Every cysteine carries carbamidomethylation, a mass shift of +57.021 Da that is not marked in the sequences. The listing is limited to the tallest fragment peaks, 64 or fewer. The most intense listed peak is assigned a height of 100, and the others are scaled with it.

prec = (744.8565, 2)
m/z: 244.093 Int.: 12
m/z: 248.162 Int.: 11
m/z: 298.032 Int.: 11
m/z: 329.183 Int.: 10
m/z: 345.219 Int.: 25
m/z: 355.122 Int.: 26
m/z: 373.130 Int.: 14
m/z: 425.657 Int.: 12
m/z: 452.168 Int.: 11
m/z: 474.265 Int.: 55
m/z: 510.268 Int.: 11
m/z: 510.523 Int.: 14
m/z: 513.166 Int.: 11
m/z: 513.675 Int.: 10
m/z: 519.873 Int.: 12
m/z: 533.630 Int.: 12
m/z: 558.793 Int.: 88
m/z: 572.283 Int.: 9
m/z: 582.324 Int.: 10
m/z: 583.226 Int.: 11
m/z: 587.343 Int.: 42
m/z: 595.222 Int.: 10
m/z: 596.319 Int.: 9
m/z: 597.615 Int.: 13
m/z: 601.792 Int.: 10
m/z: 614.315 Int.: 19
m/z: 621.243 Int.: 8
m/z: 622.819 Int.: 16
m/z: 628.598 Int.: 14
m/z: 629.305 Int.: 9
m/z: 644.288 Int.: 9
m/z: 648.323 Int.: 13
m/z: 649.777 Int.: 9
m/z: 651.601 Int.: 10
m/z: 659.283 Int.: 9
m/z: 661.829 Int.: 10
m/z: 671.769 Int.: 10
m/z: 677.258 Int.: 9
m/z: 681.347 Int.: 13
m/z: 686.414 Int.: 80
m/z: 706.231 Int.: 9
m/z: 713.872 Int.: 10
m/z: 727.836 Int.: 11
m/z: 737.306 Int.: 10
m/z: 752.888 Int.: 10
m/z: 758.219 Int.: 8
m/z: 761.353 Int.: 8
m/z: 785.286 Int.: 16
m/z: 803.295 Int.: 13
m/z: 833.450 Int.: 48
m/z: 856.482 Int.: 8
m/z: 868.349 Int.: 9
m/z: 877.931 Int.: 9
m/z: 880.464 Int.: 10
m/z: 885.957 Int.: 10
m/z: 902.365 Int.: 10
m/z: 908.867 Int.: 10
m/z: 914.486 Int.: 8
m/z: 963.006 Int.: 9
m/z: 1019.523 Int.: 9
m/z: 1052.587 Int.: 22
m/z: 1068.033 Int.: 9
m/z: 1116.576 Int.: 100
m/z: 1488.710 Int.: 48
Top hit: EDQPWM(+15.99)VIEGIR - secure, 99%
Molecular formula: C65H101N17O21S | Monoisotopic mass: 1487.7079 Da | Backbone bonds with an ion: 8 of 11 | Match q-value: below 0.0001 | Measured neutral mass: 1487.698 Da | Residues the ladder does not order: E1-D2, G10-R12
Fragment ions:
345.219: y3
474.265: y4
587.343: y5
686.414: y6
833.450: y7
1019.523: y8
510.268: y8++
1116.576: y9
558.793: y9++
622.819: y10++
373.130: b3
803.295: b6
902.365: b7
614.315: y10-NH3++
355.122: b3-H2O
452.168: b4-H2O
785.286: b6-H2O
1488.710: p

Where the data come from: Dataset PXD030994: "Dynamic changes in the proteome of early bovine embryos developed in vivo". The sample was sourced from Bos taurus. Sample details: strain: Holstein (donor dams); material: pooled embryos; setting: developed in vivo; time: 8-12 cell stage. The peptides come from proteins digested with trypsin. MS/MS acquired on timsTOF Pro.